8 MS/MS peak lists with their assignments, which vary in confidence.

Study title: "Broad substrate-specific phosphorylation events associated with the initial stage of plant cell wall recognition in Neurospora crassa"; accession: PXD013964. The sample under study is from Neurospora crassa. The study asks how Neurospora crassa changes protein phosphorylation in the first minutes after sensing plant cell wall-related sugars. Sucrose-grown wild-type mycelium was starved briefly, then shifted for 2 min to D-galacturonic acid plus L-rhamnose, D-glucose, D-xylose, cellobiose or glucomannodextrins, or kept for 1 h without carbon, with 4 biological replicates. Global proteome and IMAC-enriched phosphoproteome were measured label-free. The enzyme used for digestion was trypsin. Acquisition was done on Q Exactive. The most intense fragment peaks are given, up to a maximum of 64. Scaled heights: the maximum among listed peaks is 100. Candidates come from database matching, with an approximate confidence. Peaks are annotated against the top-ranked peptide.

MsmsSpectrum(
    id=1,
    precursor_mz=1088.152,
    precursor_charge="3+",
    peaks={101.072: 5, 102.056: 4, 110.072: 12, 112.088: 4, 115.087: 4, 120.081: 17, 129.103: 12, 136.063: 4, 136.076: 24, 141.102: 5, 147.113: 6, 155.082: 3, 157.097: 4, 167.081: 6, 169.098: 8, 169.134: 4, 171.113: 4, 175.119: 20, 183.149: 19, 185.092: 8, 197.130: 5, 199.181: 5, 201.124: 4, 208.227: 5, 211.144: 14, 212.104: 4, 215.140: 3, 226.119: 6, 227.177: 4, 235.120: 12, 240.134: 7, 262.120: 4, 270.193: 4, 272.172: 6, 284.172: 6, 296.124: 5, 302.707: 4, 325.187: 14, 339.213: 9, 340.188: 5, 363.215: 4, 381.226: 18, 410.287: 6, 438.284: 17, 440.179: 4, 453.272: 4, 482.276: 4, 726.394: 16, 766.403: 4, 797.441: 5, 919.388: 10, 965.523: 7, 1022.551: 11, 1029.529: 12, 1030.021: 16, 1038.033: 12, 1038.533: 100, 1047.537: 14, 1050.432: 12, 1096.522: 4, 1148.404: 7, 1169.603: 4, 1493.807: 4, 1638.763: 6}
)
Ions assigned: 147.113 is y1 +K | 284.172 is y2 +H | 381.226 is y3 +P | 482.276 is y4 +T | 726.394 is y6 +PF | 797.441 is y7 +A | 965.523 is y9 +PA | 1022.551 is y10 +G | 1169.603 is y11 +F | 1493.807 is y14 +PIN | 1148.404 is b9 | 129.103 is y1-H2O | 363.215 is y3-H2O | 919.388 is b8-H3PO4 | 1050.432 is b9-H3PO4 | 226.119 is GPA internal | 240.134 is PAA internal | 325.187 is PIN internal | 102.056 is E immonium | 110.072 is H immonium | 112.088 is R-NH3 immonium | 120.081 is F immonium | 136.076 is Y immonium
Proposed peptide: RTYAS[+79.9663]ENDMPSEGSYPINFGPAAPFTPHK at M+1, possible / RT[+79.9663]YASENDMPSEGSYPINFGPAAPFTPHK at M+1, unlikely
The doubt is over which residue is modified.
Precursor neutral mass: 3261.434 Da (M+1 peak)

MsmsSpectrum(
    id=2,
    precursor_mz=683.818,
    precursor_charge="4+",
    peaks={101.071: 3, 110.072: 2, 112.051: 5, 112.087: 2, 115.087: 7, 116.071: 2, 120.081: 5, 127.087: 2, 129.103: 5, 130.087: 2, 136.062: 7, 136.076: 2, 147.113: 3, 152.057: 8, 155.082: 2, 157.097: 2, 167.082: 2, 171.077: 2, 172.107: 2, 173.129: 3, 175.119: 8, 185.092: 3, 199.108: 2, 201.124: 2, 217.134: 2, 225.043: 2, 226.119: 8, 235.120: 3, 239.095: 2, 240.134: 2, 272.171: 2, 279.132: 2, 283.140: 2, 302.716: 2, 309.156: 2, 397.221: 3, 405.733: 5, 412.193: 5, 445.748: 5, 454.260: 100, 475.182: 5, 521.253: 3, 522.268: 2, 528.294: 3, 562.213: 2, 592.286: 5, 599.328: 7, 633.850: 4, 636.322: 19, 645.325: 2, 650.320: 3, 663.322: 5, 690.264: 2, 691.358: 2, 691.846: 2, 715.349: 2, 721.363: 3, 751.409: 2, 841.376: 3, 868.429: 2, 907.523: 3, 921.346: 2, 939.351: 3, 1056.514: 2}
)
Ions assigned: 175.119 is y1 +R | 405.733 is y7++ | 907.523 is y8 +P | 454.260 is y8++ | 691.358 is y12++ | 939.351 is b9 | 599.328 is y5-NH3 | 397.221 is y7-NH3++ | 445.748 is y8-NH3++ | 412.193 is b4-H3PO4 | 690.264 is b6-H2O | 841.376 is b9-H3PO4 | 921.346 is b9-H2O | 127.087 is GP-CO internal | 155.082 is GP internal | 157.097 is SP-CO internal | 167.082 is SP-H2O internal | 185.092 is SP internal | 199.108 is PT internal | 226.119 is PQ internal | 283.140 is GPQ internal | 475.182 is PFDD internal | 101.071 is Q immonium | 112.087 is R-NH3 immonium | 120.081 is F immonium
Proposed peptide: DRAS[+79.9663]PTSSGPQVSPFDDPPPRPTSR at M+1, likely
Precursor neutral mass: 2731.243 Da (M+1 peak)

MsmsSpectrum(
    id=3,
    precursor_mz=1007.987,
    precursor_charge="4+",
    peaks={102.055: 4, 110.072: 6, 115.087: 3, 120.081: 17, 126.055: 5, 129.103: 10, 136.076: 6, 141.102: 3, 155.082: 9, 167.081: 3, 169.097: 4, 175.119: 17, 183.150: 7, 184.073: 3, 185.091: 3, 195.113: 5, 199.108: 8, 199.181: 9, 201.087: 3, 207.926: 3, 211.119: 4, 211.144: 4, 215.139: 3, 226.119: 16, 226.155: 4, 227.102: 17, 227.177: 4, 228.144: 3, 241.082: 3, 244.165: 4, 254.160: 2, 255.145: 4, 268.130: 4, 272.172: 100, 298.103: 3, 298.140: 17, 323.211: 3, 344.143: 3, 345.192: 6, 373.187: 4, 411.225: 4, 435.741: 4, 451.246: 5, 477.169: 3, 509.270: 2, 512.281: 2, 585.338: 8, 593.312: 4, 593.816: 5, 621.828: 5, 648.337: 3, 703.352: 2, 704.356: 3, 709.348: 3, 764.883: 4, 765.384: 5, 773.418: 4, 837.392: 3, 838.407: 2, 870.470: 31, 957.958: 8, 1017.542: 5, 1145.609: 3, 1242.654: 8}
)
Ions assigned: 175.119 is y1 +R | 585.338 is y5 | 773.418 is y7 +ST | 870.470 is y8 +P | 435.741 is y8++ | 1017.542 is y9 +F | 509.270 is y9++ | 1145.609 is y11 +GA | 1242.654 is y12 +P | 621.828 is y12++ | 648.337 is y13-H2O++ | 102.055 is a1 | 215.139 is a2 | 226.119 is APG internal | 298.140 is PEA internal | 373.187 is PGAF internal | 411.225 is LPEA internal | 120.081 is F immonium
Proposed peptide: EIKEDKTSEPESEPSPLPEAIT[+79.9663]PEAPGAFPSTPAIER at M+2, unlikely / EIKEDKTSEPESEPS[+79.9663]PLPEAITPEAPGAFPSTPAIER at M+2, unlikely / EIKEDKTSEPES[+79.9663]EPSPLPEAITPEAPGAFPSTPAIER at M+2, unlikely
The doubt is over which residue is modified.
Precursor neutral mass: 4027.919 Da (M+2 peak)

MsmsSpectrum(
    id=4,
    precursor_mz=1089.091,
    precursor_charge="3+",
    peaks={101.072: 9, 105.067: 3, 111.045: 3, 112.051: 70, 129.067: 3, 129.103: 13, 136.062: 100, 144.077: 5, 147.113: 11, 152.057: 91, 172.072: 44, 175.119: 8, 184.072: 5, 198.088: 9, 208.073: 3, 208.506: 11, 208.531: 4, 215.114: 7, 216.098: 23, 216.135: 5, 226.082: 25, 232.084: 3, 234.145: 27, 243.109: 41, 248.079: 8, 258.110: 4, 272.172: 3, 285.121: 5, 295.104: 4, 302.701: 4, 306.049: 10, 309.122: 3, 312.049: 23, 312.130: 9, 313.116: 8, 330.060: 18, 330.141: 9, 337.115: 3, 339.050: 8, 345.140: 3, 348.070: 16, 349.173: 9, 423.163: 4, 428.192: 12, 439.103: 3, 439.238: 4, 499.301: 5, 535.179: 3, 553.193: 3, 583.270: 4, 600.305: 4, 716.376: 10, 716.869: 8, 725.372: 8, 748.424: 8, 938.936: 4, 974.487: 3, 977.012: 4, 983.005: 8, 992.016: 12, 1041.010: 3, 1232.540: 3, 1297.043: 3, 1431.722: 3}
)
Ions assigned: 147.113 is y1 +K | 234.145 is y2 +S | 349.173 is y3 +D | 172.072 is b2 +NG | 243.109 is b3 +A | 330.141 is b4 +S | 129.103 is y1-H2O | 216.135 is y2-H2O | 938.936 is y17-H3PO4++ | 226.082 is b3-NH3 | 312.130 is b4-H2O | 313.116 is b4-NH3 | 144.077 is a2 | 215.114 is a3 | 198.088 is GAS-H2O internal | 216.098 is GAS internal | 345.140 is SQE internal | 101.072 is Q immonium
Proposed peptide: NGASQEGGEDDDDNNT[+79.9663]PNARPVSQS[+79.9663]SLDSK at M+1, unlikely / NGASQEGGEDDDDNNT[+79.9663]PNARPVSQSS[+79.9663]LDSK at M+1, unlikely / NGASQEGGEDDDDNNT[+79.9663]PNARPVS[+79.9663]QSSLDSK at M+1, unlikely / NGASQEGGEDDDDNNTPNARPVS[+79.9663]QS[+79.9663]SLDSK at M+1, unlikely
The doubt is over which residue is modified.
Precursor neutral mass: 3264.251 Da (M+1 peak)

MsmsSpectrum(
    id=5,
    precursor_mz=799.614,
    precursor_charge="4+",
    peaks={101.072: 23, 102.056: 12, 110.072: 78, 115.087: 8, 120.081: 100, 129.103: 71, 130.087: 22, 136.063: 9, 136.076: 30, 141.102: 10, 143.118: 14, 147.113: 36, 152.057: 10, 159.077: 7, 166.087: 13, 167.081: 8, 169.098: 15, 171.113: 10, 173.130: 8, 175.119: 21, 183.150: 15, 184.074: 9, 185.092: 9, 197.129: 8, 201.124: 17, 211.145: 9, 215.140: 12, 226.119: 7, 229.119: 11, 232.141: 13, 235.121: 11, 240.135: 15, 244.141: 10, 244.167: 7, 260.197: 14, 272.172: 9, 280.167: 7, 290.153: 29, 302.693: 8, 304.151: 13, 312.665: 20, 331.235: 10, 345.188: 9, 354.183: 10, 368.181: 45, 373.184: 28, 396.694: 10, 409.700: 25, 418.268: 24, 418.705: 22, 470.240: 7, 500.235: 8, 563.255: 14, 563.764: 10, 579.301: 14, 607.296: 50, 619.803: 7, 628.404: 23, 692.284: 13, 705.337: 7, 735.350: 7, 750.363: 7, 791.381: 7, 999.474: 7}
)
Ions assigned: 147.113 is y1 +K | 260.197 is y2 +L | 331.235 is y3 +A | 418.268 is y4 +S | 628.404 is y6 +PI | 244.141 is b2 +SR | 373.184 is b3 +E | 470.240 is b4 +P | 607.296 is b5 +H | 304.151 is b5++ | 735.350 is b6 +Q | 368.181 is b6++ | 418.705 is b7++ +T | 999.474 is b8 +Y | 500.235 is b8++ | 129.103 is y1-H2O | 130.087 is y1-NH3 | 201.124 is y4-NH3++ | 409.700 is b7-H2O++ | 563.255 is b10-H3PO4++ | 619.803 is b11-H3PO4++ | 345.188 is a3 | 579.301 is a5 | 159.077 is GT internal | 183.150 is PI-CO internal | 211.145 is PI internal | 235.121 is PH internal | 101.072 is Q immonium | 102.056 is E immonium | 110.072 is H immonium | 120.081 is F immonium | 136.076 is Y immonium
Proposed peptide: SREPHQTYGS[+79.9663]LSTFHGTGAFGTS[+79.9663]PISALK at M+1, possible / SREPHQTYGS[+79.9663]LSTFHGTGAFGT[+79.9663]SPISALK at M+1, unlikely / SREPHQTYGS[+79.9663]LSTFHGT[+79.9663]GAFGTSPISALK at M+1, unlikely / SREPHQTYGS[+79.9663]LST[+79.9663]FHGTGAFGTSPISALK at M+1, unlikely
The doubt is over which residue is modified.
Precursor neutral mass: 3194.427 Da (M+1 peak)

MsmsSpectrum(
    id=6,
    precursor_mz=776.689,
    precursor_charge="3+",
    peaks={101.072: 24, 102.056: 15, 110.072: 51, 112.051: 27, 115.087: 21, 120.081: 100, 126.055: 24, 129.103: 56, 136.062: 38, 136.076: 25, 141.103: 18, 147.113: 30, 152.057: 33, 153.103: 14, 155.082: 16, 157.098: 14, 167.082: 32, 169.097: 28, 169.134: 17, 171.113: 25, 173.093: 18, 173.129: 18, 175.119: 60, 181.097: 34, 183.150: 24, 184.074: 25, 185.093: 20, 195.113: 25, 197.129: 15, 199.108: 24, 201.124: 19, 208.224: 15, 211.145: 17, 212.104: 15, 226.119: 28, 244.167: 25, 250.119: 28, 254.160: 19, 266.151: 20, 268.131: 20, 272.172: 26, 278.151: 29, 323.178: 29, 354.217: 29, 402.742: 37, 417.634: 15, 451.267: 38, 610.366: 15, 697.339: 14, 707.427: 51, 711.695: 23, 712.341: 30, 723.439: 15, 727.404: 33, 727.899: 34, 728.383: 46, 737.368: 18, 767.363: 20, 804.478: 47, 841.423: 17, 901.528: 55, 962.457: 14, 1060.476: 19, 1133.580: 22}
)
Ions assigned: 175.119 is y1 +R | 272.172 is y2 +P | 610.366 is y5 +PQL | 707.427 is y6 +P | 354.217 is y6++ | 804.478 is y7 +P | 402.742 is y7++ | 901.528 is y8 +P | 451.267 is y8++ | 417.634 is b7++ | 254.160 is y2-H2O | 962.457 is b9-H3PO4 | 101.072 is Q immonium | 110.072 is H immonium
Proposed peptide: S[+79.9663]SHMSSHILPS[+79.9663]TPPPPQLPR at M+2, unlikely / S[+79.9663]SHMSSHILPST[+79.9663]PPPPQLPR at M+2, unlikely / SS[+79.9663]HMSSHILPS[+79.9663]TPPPPQLPR at M+2, unlikely
The doubt is over which residue is modified.
Precursor neutral mass: 2327.045 Da (M+2 peak)

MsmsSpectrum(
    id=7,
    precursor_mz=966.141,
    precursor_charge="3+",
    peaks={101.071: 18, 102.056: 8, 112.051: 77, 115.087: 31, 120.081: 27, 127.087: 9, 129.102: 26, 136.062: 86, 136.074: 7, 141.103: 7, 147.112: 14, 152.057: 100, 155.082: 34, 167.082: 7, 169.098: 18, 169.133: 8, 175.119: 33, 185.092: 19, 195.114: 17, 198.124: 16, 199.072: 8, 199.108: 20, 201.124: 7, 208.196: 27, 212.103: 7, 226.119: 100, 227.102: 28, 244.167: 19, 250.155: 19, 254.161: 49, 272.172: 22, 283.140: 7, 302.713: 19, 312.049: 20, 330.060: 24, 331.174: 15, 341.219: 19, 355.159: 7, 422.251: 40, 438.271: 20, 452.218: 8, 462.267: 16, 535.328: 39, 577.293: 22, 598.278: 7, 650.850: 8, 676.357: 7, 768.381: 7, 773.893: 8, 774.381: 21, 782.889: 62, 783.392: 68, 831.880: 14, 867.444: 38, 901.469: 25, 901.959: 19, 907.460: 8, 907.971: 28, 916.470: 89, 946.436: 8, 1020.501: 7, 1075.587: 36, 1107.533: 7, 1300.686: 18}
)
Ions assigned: 147.112 is y1 +K | 244.167 is y2 +P | 341.219 is y3 +P | 438.271 is y4 +P | 535.328 is y5 +P | 1075.587 is y10 | 1300.686 is y12 +PQ | 650.850 is y12++ | 254.161 is b2 +RP | 129.102 is y1-H2O | 867.444 is y16-H2O++ | 422.251 is b4-H2O | 101.071 is Q immonium | 102.056 is E immonium
Proposed peptide: RPSVPEQAPT[+79.9663]PEPQPQPEVQSPPPPK at M+2, possible / RPS[+79.9663]VPEQAPTPEPQPQPEVQSPPPPK at M+2, unlikely
The doubt is over which residue is modified.
Precursor neutral mass: 2895.401 Da (M+2 peak)

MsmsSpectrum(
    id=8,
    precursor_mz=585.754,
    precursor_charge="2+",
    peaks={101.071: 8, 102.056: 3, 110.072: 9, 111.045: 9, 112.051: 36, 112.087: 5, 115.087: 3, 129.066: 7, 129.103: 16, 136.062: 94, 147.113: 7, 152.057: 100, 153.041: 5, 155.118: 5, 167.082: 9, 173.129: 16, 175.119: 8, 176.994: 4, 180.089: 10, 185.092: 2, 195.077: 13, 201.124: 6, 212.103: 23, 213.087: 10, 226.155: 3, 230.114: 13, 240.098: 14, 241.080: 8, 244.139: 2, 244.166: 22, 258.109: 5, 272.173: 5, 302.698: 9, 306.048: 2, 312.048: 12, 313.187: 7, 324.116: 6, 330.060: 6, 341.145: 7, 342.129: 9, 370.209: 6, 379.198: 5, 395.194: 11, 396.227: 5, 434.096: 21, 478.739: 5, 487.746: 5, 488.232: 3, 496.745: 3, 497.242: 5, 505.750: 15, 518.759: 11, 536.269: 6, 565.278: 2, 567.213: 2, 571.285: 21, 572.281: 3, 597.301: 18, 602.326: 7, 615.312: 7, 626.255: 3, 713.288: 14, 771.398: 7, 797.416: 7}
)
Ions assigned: 147.113 is y1 +K | 244.166 is y2 +P | 626.255 is y5 +NTS[+79.9663] | 713.288 is y6 +S | 258.109 is b2 +QE | 129.103 is y1-H2O | 226.155 is y2-H2O | 313.187 is y3-H3PO4 | 615.312 is y6-H3PO4 | 240.098 is b2-H2O | 241.080 is b2-NH3 | 341.145 is b3-H2O | 342.129 is b3-NH3 | 101.071 is a1 | 230.114 is a2 | 102.056 is E immonium
Proposed peptide: QETVSNTS[+79.9663]PK, probable
Modifications: phosphorylation on S8
Elemental formula: C44H76N13O22P
Theoretical neutral mass: 1169.4965 Da
Precursor neutral mass: 1169.493 Da